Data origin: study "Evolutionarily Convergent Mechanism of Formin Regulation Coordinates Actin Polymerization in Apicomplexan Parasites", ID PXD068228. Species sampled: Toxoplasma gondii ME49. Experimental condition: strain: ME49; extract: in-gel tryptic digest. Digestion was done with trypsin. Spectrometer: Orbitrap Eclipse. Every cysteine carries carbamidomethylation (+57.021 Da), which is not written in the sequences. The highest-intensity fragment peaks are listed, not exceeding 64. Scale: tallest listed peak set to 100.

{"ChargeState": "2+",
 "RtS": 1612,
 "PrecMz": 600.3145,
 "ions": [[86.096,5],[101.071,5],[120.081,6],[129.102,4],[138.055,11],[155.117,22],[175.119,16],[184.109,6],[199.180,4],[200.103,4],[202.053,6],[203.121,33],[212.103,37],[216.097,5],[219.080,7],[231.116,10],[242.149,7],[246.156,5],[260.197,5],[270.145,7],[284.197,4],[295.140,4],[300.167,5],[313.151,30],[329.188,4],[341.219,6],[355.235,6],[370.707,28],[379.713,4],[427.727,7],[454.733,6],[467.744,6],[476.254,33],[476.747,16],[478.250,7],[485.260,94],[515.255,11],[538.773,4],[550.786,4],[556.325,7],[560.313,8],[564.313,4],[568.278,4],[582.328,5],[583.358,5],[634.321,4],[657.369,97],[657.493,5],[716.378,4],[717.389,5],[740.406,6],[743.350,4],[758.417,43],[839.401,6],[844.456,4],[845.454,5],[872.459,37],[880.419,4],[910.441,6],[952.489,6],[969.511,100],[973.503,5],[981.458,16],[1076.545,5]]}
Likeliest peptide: VMPNTPSQVAR
Chance of being right: 0.99
Elemental formula: C50H86N16O16S
Monoisotopic mass: 1198.6128 Da
Precursor mass error: +1.3 ppm
Intensity explained: 73%
Backbone bonds with an ion: 8 of 10
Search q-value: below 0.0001
Protein: Pyrroline-5-carboxylate reductase (TGME49_236070, S8ETF2)
Position in protein: 185-195
Protein's organism: Toxoplasma gondii
Observed mass: 1198.614 Da
Order not shown by the fragments: S7-V9
Assigned peaks: immonium Q 101.07, y1 175.12, PN-28 internal 184.11, a2 203.12, PN internal 212.10, NT internal 216.10, b2 231.12, y2 246.16, PNT-18 internal 295.14, PNT internal 313.15, y6(2+) 329.19, y7-18(2+) 370.71, y7(2+) 379.71, y8-18(2+) 427.73, y9-18(2+) 476.25, y9-17(2+) 476.75, y9(2+) 485.26, y10(2+) 550.79, y5 560.31, y6 657.37, y7-18 740.41, y7 758.42, y8 872.46, y9-17 952.49, y9 969.51